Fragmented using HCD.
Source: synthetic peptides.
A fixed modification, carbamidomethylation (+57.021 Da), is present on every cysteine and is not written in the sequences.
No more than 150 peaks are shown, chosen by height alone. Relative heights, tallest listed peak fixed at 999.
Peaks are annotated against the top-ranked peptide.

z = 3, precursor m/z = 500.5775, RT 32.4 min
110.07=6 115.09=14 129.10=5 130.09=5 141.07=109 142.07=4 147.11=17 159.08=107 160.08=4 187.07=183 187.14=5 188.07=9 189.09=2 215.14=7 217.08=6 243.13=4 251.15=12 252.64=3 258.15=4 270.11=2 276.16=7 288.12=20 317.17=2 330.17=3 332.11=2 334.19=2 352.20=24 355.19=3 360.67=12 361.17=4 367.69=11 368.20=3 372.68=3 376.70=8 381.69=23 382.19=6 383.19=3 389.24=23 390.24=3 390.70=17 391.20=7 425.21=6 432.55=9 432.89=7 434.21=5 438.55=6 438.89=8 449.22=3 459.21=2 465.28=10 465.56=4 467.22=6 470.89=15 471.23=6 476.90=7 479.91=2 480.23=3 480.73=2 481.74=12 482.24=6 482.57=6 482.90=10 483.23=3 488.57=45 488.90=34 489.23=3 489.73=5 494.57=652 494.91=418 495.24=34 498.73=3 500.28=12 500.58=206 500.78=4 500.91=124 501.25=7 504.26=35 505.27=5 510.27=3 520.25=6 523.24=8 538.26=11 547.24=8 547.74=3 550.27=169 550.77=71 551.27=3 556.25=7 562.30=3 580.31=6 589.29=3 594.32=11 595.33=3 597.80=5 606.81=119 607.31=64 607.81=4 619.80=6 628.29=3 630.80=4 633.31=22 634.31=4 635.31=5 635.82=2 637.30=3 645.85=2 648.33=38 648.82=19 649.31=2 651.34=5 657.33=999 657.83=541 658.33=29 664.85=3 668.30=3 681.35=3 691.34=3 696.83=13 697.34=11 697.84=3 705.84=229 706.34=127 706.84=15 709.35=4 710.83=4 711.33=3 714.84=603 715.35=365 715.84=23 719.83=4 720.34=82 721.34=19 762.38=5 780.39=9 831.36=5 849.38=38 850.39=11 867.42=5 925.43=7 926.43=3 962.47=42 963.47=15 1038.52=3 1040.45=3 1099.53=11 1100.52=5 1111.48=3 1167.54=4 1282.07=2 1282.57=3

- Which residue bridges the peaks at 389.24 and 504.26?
  A gap of 115.02 fits aspartate (D), residue mass 115.03.

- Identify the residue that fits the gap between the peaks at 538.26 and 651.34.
  Delta = 113.08; match: leucine or isoleucine (L/I) (residue mass 113.08).

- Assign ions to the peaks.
  147.11 is y1+ +K; 276.16 is y2+ +E; 389.24 is y3+ +L; 504.26 is y4+ +D; 252.64 is y4++; 633.31 is y5+ +E; 720.34 is y6+ +S; 360.67 is y6++; 849.38 is y7+ +E; 962.47 is y8+ +L; 481.74 is y8++; 1099.53 is y9+ +H; 550.27 is y9++; 606.81 is y10++ +L; 657.33 is y11++ +T; 438.55 is y11+++; 714.84 is y12++ +D; 476.90 is y12+++; 187.07 is b2+ +AD; 288.12 is b3+ +T; 538.26 is b5+ +LH; 651.34 is b6+ +L; 780.39 is b7+ +E; 390.70 is b7++; 867.42 is b8+ +S; 434.21 is b8++; 498.73 is b9++ +E; 1111.48 is b10+ +D; 556.25 is b10++; 129.10 is y1-H2O+; 130.09 is y1-NH3+; 258.15 is y2-H2O+; 831.36 is y7-H2O+; 597.80 is y10-H2O++; 648.33 is y11-H2O++; 705.84 is y12-H2O++; 270.11 is b3-H2O+; 383.19 is b4-H2O+; 520.25 is b5-H2O+; 317.17 is b6-H2O++; 762.38 is b7-H2O+; 381.69 is b7-H2O++; 425.21 is b8-H2O++; 489.73 is b9-H2O++; 547.24 is b10-H2O++; 668.30 is b12-H2O++; 159.08 is a2+; 510.27 is a5+; 494.57 is parent-H2O+++; 500.58 is parent+++; 187.14 is internal TL-CO; 189.09 is internal DT-CO; 215.14 is internal TL; 217.08 is internal DT; 243.13 is internal LE; 251.15 is internal LH; 332.11 is internal SED; 334.19 is internal TLH-H2O; 352.20 is internal TLH; 465.28 is internal TLHL; 467.22 is internal DTLH; 110.07 is immonium H; 160.08 is a2+ isotope; 188.07 is b2+ isotope; 361.17 is y6++ isotope; 382.19 is b7-H2O++ isotope; 390.24 is y3+ isotope; 391.20 is b7++ isotope; 438.89 is y11+++ isotope; 482.24 is y8++ isotope; 494.91 is parent-H2O+++ isotope; 495.24 is parent-H2O+++ 2nd isotope; 500.91 is parent+++ isotope; 501.25 is parent+++ 2nd isotope; 505.27 is y4+ isotope; 547.74 is b10-H2O++ isotope; 550.77 is y9++ isotope; 551.27 is y9++ 2nd isotope; 607.31 is y10++ isotope; 607.81 is y10++ 2nd isotope; 634.31 is y5+ isotope; 648.82 is y11-H2O++ isotope; 657.83 is y11++ isotope; 658.33 is y11++ 2nd isotope; 706.34 is y12-H2O++ isotope; 706.84 is y12-H2O++ 2nd isotope; 715.35 is y12++ isotope; 715.84 is y12++ 2nd isotope; 721.34 is y6+ isotope; 850.39 is y7+ isotope; 963.47 is y8+ isotope; 1100.52 is y9+ isotope

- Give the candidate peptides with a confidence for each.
  ADTLHLESEDLEK
Confidence: 99%